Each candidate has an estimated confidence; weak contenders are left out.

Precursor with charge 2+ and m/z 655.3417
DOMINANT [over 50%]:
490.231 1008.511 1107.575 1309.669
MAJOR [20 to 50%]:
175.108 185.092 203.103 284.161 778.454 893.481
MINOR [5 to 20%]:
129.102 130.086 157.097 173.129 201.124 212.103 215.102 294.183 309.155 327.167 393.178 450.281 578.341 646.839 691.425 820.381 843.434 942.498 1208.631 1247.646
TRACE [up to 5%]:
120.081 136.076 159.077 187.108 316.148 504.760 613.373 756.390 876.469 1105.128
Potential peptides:
- TTVDDSIQRKF (prob. 99%)
Modified residues: none
Formula: C56H92N16O20
Calculated mass: 1308.6674 Da
Error: +1.1 ppm
Backbone bonds with an ion: 9 of 10
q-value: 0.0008
Taxon: Homo sapiens
Residues whose order the peaks leave open: K10-F11
Peak annotations:
294.183  y2
450.281  y3
578.341  y4
691.425  y5
778.454  y6
893.481  y7
1008.511  y8
504.760  y8++
1107.575  y9
1208.631  y10
203.103  b2
876.469  y7-NH3
185.092  b2-H2O
284.161  b3-H2O
175.108  a2
646.839  precursor-NH3++
1309.669  precursor
173.129  int. TV-CO
187.108  int. VD-CO
201.124  int. TV
215.102  int. VD
316.148  int. TVD
120.081  imm. F

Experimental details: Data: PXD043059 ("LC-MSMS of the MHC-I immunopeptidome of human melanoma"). The sample analysed here came from Homo sapiens. Sample details: extract: MHC class I immunoprecipitated peptides. These are peptides measured without any protease digest. Instrument | orbitrap.